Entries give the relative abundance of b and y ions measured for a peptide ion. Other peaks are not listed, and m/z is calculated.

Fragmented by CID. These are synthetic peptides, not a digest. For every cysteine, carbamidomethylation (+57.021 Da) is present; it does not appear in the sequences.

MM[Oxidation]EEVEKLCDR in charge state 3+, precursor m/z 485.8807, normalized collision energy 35
820.398	1 y6
765.279	3 b6
691.356	3 y5
662.797	88 y10 2+
641.262	8 b10 2+
636.237	3 b5
589.280	100 y9 2+
563.261	11 y4
537.168	3 b4
524.758	11 y8 2+
460.237	12 y7 2+
450.177	16 y3
410.703	4 y6 2+
408.126	3 b3
346.181	5 y5 2+
290.146	1 y2
282.134	3 y4 2+
279.083	7 b2
175.119	3 y1

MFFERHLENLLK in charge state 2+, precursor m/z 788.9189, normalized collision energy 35
1430.725	9 b11
1317.641	13 b10
1298.722	2 y10
1204.557	7 b9
1151.653	2 y9
1090.514	25 b8
1022.611	5 y8
961.471	12 b7
866.509	6 y7
848.387	7 b6
729.451	4 y6
723.399	4 y11 2+
715.866	35 b11 2+
711.328	8 b5
659.324	100 b10 2+
649.864	10 y10 2+
616.366	7 y5
602.782	74 b9 2+
555.227	2 b4
545.761	7 b8 2+
511.809	3 y8 2+
487.324	12 y4
481.239	2 b7 2+
426.185	2 b3
373.281	2 y3
279.116	2 b2
260.197	3 y2

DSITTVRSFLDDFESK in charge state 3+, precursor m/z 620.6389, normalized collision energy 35
1087.494	1 y9
1007.516	1 b9
853.394	11 y7
829.425	30 y14 2+
773.415	100 b7
740.310	10 y6
722.359	22 y12 2+
671.836	12 y11 2+
560.803	5 b10 2+
510.256	2 y4
504.261	4 b9 2+
500.735	2 y8 2+
427.201	2 y7 2+
417.198	3 b4
316.150	2 b3
203.066	1 b2

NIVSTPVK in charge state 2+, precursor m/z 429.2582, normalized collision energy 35
630.382	100 y6
531.314	15 y5
444.282	2 y4
372.237	1 y7 2+
327.203	9 b3
228.134	34 b2

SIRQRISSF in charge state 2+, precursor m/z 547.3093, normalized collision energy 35
893.495	6 y7
737.394	100 y6
609.336	24 y5
503.793	12 y8 2+
485.283	12 b4
464.770	100 b8 2+
453.234	6 y4
447.251	29 y7 2+
421.254	12 b7 2+
377.738	6 b6 2+
357.224	29 b3
340.150	12 y3
321.196	35 b5 2+
253.118	24 y2
201.123	6 b2
166.086	12 y1

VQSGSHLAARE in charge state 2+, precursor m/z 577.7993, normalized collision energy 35
1055.523	2 y10
1007.538	3 b10
927.464	100 y9
851.437	8 b9
840.432	27 y8
783.411	16 y7
780.400	18 b8
709.363	24 b7
696.379	19 y6
596.279	6 b6
559.320	34 y5
528.265	20 y10 2+
504.273	50 b10 2+
464.236	78 y9 2+
459.220	3 b5
446.236	44 y4
426.222	2 b9 2+
420.720	3 y8 2+
390.704	2 b8 2+
375.199	16 y3
372.188	1 b4
355.185	3 b7 2+
348.693	4 y6 2+
315.166	6 b3
304.162	6 y2
228.134	18 b2